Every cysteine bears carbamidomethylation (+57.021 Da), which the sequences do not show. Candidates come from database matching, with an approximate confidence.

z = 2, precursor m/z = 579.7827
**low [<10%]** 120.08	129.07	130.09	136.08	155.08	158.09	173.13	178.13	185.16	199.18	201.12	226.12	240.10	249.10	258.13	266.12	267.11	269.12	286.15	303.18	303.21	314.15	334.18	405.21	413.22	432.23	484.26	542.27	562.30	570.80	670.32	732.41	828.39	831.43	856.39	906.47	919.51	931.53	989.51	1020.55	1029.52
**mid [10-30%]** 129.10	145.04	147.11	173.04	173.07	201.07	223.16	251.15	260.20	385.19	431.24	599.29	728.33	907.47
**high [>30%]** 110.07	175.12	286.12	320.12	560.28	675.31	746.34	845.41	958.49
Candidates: unidentified
Precursor neutral mass: 1157.551 Da

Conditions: The sample originates from Homo sapiens. Sample conditions: strain: HEK293T; material: cells; genotype: control vector; treatment: control (empty vector); extract: anti-Flag immunoprecipitation. The proteins underwent trypsin digestion. Instrument: Orbitrap Fusion Lumos; fragmentation: HCD.